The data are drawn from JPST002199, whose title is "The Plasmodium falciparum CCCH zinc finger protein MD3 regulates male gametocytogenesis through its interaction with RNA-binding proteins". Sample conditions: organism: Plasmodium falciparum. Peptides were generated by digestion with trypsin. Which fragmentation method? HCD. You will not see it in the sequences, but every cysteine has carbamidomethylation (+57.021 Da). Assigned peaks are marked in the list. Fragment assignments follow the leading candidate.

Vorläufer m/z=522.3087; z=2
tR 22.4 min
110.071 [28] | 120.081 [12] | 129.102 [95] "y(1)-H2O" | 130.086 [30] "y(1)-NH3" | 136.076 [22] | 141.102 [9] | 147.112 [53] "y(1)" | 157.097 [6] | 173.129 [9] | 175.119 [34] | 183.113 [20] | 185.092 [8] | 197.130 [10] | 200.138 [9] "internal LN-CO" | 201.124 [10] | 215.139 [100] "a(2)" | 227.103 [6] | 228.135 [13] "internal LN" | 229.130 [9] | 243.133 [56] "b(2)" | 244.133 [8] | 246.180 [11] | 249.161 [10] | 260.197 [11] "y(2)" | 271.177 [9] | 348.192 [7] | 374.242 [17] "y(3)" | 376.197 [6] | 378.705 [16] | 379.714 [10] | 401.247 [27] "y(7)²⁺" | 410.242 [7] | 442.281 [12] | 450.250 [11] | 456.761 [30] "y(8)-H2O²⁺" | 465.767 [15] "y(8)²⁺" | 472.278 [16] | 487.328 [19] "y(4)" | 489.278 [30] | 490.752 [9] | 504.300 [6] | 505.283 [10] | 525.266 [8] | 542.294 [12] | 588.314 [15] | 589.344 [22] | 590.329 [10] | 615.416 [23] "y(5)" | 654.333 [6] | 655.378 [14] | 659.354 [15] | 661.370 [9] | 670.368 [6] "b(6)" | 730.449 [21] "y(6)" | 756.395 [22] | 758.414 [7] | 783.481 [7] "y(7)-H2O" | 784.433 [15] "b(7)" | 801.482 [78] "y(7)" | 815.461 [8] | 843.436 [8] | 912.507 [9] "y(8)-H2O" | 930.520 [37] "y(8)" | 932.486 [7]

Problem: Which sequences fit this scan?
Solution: LEADKLNIK
How sure: 99%
Likely co-fragmented peptide: LSSPATLNSR [z=2] - y(1) 175.119, b(2) 201.124, y(3) 376.197, y(4) 489.278, y(5) 590.329, y(7) 758.414, y(9) 932.486